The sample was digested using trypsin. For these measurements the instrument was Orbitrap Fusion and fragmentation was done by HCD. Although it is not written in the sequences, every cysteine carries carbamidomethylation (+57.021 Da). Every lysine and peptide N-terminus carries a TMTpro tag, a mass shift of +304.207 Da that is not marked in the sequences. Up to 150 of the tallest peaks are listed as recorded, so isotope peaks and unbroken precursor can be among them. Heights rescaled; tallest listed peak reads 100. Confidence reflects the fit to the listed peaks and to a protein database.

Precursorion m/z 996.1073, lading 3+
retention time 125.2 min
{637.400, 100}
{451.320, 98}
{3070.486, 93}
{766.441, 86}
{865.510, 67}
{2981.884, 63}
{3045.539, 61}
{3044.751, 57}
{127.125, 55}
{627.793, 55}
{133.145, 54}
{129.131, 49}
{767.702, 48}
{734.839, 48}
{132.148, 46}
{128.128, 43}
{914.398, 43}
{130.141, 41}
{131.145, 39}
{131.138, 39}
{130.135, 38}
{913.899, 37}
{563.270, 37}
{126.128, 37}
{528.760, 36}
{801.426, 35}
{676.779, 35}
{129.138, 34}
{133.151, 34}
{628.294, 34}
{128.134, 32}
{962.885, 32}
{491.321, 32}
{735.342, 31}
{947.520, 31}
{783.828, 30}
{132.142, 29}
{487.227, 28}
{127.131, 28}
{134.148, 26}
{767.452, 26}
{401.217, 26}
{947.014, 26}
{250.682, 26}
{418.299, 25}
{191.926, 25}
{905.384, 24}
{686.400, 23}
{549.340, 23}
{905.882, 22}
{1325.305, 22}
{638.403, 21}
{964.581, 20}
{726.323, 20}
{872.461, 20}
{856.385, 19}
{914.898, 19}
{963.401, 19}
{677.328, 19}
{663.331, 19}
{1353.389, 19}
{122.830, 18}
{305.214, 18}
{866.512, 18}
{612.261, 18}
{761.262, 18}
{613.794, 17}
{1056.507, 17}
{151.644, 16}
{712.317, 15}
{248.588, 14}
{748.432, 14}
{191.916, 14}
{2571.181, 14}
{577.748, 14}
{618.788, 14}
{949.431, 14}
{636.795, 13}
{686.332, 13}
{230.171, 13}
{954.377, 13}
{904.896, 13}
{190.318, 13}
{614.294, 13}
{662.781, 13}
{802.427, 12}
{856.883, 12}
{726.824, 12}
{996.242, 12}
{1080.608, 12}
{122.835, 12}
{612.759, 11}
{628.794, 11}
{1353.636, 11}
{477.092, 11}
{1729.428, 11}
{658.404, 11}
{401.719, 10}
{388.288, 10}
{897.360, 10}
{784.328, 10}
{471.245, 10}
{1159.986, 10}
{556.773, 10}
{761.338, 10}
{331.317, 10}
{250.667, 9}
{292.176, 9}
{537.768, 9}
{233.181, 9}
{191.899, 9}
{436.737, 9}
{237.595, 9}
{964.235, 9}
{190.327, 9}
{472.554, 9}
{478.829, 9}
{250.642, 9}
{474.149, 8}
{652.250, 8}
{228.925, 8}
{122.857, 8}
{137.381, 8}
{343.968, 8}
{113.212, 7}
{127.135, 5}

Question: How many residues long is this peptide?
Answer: 19 residues long.

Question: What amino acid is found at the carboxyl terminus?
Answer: The residue is lysine (K).

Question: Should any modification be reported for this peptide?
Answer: Affirmative: phosphorylation on S6 and phosphorylation on S8.

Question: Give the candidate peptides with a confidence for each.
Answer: LMHDAS[+79.9663]DS[+79.9663]EVDQDDVVEWK 99%

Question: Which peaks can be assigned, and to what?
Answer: 126.128 -> reporter ion | 127.125 -> reporter ion | 127.131 -> reporter ion | 127.135 -> reporter ion | 128.128 -> reporter ion | 128.134 -> reporter ion | 129.131 -> reporter ion | 129.138 -> reporter ion | 130.135 -> reporter ion | 130.141 -> reporter ion | 131.138 -> reporter ion | 131.145 -> reporter ion | 132.142 -> reporter ion | 132.148 -> reporter ion | 133.145 -> reporter ion | 133.151 -> reporter ion | 134.148 -> reporter ion | 305.214 -> cleaved tag | 401.217 -> b4²⁺ | 401.719 -> b4²⁺+i | 418.299 -> b1 | 436.737 -> b5²⁺ | 451.320 -> y1 | 471.245 -> b6-H3PO4²⁺ | 474.149 -> int. DQDD | 528.760 -> b7-H3PO4²⁺ | 549.340 -> b2 | 577.748 -> b7²⁺ | 612.261 -> b8-H3PO4²⁺ | 612.759 -> b8-H3PO4²⁺+i | 637.400 -> y2 | 638.403 -> y2+i | 658.404 -> a3 | 676.779 -> b9-H3PO4²⁺ | 686.400 -> b3 | 748.432 -> y3-H2O | 766.441 -> y3 | 767.452 -> y3+i | 783.828 -> b11-H3PO4²⁺ | 784.328 -> b11-H3PO4²⁺+i | 801.426 -> b4 | 802.427 -> b4+i | 865.510 -> y4 | 866.512 -> y4+i | 872.461 -> b5 | 962.885 -> b14-H3PO4²⁺ | 964.581 -> y5 | 1056.507 -> b7-H3PO4

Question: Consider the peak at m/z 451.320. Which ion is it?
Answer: m/z 451.320: y1, the last residue (K), charge 1+.